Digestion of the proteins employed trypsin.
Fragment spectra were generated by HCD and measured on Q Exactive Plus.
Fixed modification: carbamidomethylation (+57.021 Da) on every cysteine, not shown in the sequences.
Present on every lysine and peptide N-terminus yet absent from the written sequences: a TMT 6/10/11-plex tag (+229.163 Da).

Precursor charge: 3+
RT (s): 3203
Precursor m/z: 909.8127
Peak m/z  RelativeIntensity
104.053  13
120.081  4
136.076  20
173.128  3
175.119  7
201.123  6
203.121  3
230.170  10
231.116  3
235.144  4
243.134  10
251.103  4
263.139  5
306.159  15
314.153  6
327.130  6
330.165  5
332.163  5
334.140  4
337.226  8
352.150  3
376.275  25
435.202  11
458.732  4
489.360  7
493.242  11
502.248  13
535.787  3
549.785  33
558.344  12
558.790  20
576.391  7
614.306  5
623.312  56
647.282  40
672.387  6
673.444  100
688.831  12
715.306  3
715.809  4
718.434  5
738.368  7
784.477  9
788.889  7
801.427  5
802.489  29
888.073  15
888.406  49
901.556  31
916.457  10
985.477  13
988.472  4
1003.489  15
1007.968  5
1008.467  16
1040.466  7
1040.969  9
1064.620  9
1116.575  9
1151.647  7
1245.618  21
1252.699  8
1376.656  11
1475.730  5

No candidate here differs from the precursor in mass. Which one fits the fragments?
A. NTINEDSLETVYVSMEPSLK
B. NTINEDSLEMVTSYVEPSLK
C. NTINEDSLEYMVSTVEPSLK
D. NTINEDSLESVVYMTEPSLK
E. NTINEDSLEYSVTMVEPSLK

Answer: B (NTINEDSLEMVTSYVEPSLK).

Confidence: 99%
Labelled peaks: 376.275 is y1+ +K; 489.360 is y2+ +L; 576.391 is y3+ +S; 673.444 is y4+ +P; 337.226 is y4++; 802.489 is y5+ +E; 901.556 is y6+ +V; 1064.620 is y7+ +Y; 1151.647 is y8+ +S; 1252.699 is y9+ +T; 558.344 is b3+ +NTI; 672.387 is b4+ +N; 801.427 is b5+ +E; 916.457 is b6+ +D; 1003.489 is b7+ +S; 1116.575 is b8+ +L; 1245.618 is b9+ +E; 1376.656 is b10+ +M; 1475.730 is b11+ +V; 784.477 is y5-H2O+; 985.477 is b7-H2O+; 173.128 is int. SL-CO; 201.123 is int. SL; 203.121 is int. MV-CO; 231.116 is int. MV; 235.144 is int. YV-CO; 243.134 is int. LE; 251.103 is int. SY; 263.139 is int. YV; 314.153 is int. MVT-H2O; 330.165 is int. SLE; 332.163 is int. MVT; 334.140 is int. TSY-H2O; 352.150 is int. TSY; 104.053 is M immonium; 136.076 is Y immonium; 230.170 is tag ion